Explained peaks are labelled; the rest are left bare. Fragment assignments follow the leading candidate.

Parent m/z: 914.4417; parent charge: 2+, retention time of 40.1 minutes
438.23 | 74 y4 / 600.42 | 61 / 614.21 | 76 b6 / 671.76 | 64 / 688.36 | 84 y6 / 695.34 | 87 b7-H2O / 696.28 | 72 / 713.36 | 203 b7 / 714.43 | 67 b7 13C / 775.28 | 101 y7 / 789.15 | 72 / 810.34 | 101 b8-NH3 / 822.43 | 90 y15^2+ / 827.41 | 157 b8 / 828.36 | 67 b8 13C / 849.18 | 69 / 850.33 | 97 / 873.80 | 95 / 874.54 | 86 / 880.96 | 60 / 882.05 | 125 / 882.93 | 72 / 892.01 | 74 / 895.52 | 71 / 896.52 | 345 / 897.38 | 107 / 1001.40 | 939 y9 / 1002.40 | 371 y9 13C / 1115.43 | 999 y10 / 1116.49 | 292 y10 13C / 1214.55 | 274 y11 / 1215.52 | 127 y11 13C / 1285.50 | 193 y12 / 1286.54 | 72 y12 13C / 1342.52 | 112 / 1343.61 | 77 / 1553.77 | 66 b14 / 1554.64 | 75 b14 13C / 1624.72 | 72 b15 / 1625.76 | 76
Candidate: AITQEAVNPESSYYAGK (0.99)
PTMs: none
Calculated monoisotopic mass: 1826.8687 Da
Share of listed intensity explained: 73%
Cleavages seen: 10 of 16
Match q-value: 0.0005

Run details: The proteins underwent trypsin digestion. The mass spectrometer used was LTQ Orbitrap Velos, with CID as the fragmentation method. Fragment masses are of low resolution, good to about 0.5 m/z.